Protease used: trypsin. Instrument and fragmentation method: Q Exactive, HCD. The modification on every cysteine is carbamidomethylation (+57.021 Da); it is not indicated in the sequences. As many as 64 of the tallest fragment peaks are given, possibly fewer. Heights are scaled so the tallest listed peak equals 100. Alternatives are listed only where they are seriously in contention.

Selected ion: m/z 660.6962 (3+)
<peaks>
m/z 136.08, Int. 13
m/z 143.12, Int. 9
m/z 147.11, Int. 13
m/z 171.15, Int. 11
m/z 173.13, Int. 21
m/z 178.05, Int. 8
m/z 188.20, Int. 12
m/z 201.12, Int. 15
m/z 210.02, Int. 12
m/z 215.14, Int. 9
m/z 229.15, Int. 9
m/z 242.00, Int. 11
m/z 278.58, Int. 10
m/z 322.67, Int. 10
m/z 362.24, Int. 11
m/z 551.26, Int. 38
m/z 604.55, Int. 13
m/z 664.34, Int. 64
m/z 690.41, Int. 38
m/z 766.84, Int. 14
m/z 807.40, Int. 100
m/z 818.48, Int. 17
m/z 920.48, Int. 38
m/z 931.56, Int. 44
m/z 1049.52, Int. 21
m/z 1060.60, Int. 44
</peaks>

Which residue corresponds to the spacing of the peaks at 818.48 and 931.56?
Measured gap 113.08 versus residue mass 113.08: a match to leucine or isoleucine (L/I).

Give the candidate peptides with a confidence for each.
HGVQELE[Methyl]IELQSQLSKK
Certainty: 90%

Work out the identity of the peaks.
147.11 is y1 | 173.13 is int LS-CO | 201.12 is int LS | 362.24 is y3 | 551.26 is b5 | 664.34 is b6 | 690.41 is y6 | 807.40 is b7 | 818.48 is y7 | 920.48 is b8 | 931.56 is y8 | 1049.52 is b9 | 1060.60 is y9

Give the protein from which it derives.
Keratin, type I cytoskeletal 9 (KRT9, P35527), residues 375 to 391.

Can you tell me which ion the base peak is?
The signal at m/z 807.40 corresponds to b7, namely the first 7 residues (HGVQELE), charge 1+.

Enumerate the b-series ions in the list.
b5, b6, b7, b8 and b9.